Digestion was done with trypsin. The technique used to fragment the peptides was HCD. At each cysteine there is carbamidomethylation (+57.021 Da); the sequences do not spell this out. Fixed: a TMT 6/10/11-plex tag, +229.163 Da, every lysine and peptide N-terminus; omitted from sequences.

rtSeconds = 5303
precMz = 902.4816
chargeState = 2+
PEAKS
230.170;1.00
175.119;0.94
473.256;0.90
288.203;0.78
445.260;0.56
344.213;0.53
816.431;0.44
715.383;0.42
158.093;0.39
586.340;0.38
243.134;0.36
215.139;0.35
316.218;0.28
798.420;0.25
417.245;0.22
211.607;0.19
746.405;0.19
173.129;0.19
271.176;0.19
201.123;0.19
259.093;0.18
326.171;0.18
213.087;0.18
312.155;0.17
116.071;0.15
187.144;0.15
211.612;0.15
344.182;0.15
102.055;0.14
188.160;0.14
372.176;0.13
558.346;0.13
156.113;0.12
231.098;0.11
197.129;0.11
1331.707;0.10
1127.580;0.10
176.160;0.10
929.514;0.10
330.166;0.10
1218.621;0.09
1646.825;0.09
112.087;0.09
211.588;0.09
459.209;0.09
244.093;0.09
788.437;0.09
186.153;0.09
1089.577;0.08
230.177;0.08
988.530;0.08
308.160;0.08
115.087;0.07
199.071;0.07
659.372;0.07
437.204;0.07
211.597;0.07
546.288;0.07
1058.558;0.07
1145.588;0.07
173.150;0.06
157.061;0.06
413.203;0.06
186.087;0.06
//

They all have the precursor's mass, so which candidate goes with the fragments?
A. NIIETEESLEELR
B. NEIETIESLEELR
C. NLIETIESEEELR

Candidate B. The matched b and y ions number 10 for A, 18 for B and 5 for C.

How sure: 0.99
Fragment assignments: Imm-E (102.055), Imm-R-17 (112.087), y1-17 (158.093), internal SL-28 (173.129), y1 (175.119), internal TI-28 (187.144), internal TI-18 (197.129), internal SL (201.123), internal ET-18 (213.087), internal TI (215.139), whole tag (230.170), internal ET (231.098), internal EI (243.134), internal EE (259.093), y2-17 (271.176), y2 (288.203), internal IES-18 (312.155), a1 (316.218), internal IET-18 (326.171), internal IES (330.166), internal IET (344.182), b1 (344.213), internal EIE (372.176), y3 (417.245), a2 (445.260), internal ESLE (459.209), b2 (473.256), y4 (546.288), a3 (558.346), b3 (586.340), y5 (659.372), b4 (715.383), y6 (746.405), a5 (788.437), b5-18 (798.420), b5 (816.431), b6 (929.514), y8 (988.530), b7 (1058.558), y9 (1089.577), b8-18 (1127.580), b8 (1145.588), y10 (1218.621), y11 (1331.707)